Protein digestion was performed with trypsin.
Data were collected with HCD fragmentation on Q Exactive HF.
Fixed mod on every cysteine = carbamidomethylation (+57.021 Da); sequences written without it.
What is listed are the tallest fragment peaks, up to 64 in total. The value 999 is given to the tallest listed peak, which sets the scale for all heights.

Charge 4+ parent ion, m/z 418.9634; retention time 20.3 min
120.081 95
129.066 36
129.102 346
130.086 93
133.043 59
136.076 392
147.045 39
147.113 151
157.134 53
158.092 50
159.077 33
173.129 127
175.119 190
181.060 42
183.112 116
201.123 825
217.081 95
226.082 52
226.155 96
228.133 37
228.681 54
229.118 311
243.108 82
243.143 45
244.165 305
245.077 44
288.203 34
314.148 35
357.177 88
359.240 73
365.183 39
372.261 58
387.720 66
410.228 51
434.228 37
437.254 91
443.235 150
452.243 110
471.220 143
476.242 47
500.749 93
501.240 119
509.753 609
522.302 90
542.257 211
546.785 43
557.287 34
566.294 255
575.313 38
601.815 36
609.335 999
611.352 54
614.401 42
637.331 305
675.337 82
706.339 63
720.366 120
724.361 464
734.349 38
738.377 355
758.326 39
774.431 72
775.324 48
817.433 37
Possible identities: {"DLQNALDECNKKPK": "secure"}
PTMs: only the fixed ones
Formula: C69H117N21O25S
Calculated mass: 1671.8250 Da
Precursor mass error: -0.3 ppm
Bond coverage: 11 of 13
Neutral mass: 1671.824 Da
Peak labels: 201.12 a2 | 509.75 y8 2+ | 129.10 y1-H2O | 229.12 b2 | 637.33 b6-H2O | 244.17 y2 | 566.29 y9 2+ | 542.26 b5 | 147.11 y1 | 443.24 y7-H2O 2+ | 471.22 b4 | 501.24 y8-NH3 2+ | 452.24 y7 2+ | 226.16 y2-H2O | 217.08 internal-DE-CO | 130.09 y1-NH3 | 500.75 y8-H2O 2+ | 357.18 b3 | 243.11 internal-QN | 774.43 y6 | 387.72 y6 2+ | 706.34 b12-H2O 2+ | 133.04 C(cam) immonium | 372.26 y3 | 245.08 internal-DE | 614.40 y5 | 601.82 y10 2+ | 314.15 internal-QNA | 557.29 y9-H2O 2+